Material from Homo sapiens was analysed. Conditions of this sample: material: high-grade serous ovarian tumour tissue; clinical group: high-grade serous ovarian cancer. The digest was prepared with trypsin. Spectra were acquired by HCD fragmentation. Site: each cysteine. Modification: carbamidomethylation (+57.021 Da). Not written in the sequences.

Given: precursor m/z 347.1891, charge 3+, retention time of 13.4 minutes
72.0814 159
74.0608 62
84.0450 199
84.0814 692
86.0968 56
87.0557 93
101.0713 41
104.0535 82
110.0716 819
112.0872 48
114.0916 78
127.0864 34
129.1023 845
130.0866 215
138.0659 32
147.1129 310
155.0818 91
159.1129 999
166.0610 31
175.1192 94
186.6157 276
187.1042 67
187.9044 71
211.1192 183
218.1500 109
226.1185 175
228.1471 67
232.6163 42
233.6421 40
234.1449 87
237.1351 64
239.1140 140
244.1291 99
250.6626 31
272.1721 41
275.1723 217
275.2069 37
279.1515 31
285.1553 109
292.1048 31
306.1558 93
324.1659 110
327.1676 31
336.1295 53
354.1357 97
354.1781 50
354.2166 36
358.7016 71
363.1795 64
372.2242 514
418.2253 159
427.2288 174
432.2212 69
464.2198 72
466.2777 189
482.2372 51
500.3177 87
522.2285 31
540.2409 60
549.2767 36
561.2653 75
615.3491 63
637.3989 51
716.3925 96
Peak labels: 147.1129 (y1 +K); 74.0608 (y1(2+)); 218.1500 (y2 +A); 275.1723 (y3 +G); 372.2242 (y4 +P); 186.6157 (y4(2+)); 500.3177 (y5 +K); 250.6626 (y5(2+)); 615.3491 (y6 +D); 716.3925 (y7 +T); 358.7016 (y7(2+)); 427.2288 (y8(2+) +H); 285.1553 (y8(3+)); 187.1042 (b2 +SV); 324.1659 (b3 +H); 540.2409 (b5 +TD); 129.1023 (y1-18); 130.0866 (y1-17); 354.2166 (y4-18); 418.2253 (y8-18(2+)); 306.1558 (b3-18); 522.2285 (b5-18); 159.1129 (a2); 127.0864 (int. PG-28); 155.0818 (int. PG); 211.1192 (int. HT-28); 226.1185 (int. PGA); 237.1351 (int. VH); 239.1140 (int. HT); 244.1291 (int. DK); 482.2372 (int. HTDK); 72.0814 (immonium V); 84.0814 (immonium K-17); 110.0716 (immonium H)
Likeliest peptide: SVHTDKPGAK
Chance of being right: 99%
Modifications: none
Molecular formula: C44H74N14O15
Monoisotopic mass: 1038.5458 Da
Precursor error: -0.3 ppm
From protein: Protein mono-ADP-ribosyltransferase PARP14 (PARP14, Q460N5)
Neutral mass: 1038.545 Da